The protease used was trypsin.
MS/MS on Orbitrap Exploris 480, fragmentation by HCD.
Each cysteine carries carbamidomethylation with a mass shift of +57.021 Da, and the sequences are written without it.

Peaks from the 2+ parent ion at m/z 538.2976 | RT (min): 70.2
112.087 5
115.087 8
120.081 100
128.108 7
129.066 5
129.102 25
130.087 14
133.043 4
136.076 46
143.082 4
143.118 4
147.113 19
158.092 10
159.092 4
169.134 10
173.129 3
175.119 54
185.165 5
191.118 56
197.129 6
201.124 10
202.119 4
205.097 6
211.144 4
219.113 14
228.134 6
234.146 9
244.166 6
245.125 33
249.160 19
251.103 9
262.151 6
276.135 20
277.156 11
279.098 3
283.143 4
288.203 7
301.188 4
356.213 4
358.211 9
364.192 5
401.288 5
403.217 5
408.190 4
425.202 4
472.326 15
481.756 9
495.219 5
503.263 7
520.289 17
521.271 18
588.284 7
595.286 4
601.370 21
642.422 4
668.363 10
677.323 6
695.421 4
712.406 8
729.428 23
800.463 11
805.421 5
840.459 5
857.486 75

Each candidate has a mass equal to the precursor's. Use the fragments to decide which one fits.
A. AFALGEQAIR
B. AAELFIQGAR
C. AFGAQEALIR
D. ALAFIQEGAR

C
Series b and y, matched ions: 4 for A, 2 for B, 11 for C and 1 for D.

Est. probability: 99%
Marked peaks: 175.12 y1, 288.20 y2, 401.29 y3, 472.33 y4, 601.37 y5, 301.19 y5++, 729.43 y6, 800.46 y7, 857.49 y8, 219.11 b2, 276.14 b3, 158.09 y1-NH3, 712.41 y6-NH3, 356.21 y6-H2O++, 840.46 y8-NH3, 191.12 a2, 129.07 int(GA), 205.10 int(FG), 112.09 R-NH3 immonium, 120.08 F immonium